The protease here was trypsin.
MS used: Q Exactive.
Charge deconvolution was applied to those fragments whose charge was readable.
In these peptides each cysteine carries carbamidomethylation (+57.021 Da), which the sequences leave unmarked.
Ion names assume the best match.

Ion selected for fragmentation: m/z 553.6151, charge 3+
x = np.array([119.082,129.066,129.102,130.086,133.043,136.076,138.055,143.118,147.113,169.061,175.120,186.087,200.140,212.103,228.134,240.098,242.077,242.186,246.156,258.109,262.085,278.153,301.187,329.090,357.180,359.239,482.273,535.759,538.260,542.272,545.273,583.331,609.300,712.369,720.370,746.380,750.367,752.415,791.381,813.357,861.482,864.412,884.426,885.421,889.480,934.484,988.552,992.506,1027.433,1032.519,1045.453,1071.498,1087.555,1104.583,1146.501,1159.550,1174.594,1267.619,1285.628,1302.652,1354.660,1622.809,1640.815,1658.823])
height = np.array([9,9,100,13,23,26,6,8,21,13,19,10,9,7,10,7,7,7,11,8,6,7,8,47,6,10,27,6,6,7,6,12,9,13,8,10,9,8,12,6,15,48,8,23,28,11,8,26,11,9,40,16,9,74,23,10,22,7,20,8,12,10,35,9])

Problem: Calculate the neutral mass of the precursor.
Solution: The expression (m/z − 1.00728) × 3 evaluates to 1657.823 Da.

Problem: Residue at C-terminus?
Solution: Lysine, written K.

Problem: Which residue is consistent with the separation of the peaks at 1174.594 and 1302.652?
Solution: The two peaks differ by 128.058; this matches glutamine (Q), residue mass 128.059.

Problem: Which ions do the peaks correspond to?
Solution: 129.102 [y1-18]; 482.273 [y4]; 1174.594 [y11]; 147.113 [y1]; 1285.628 [y12-17]; 130.086 [y1-17]; 791.381 [y7]; 1159.550 [b11-18]; 1658.823 [precursor]; 1032.519 [y9]; 609.300 [b6-18]; 1302.652 [y12]; 258.109 [b2]; 240.098 [b2-18]; 357.180 [b3]; 538.260 [b5-18]

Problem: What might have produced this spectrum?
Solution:
* QEVQAALQGHDPTHK, 99%

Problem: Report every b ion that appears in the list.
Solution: b2 and b3.

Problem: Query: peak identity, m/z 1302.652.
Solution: That peak, m/z 1302.652, is y12: the last 12 residues (QAALQGHDPTHK), charge 1+.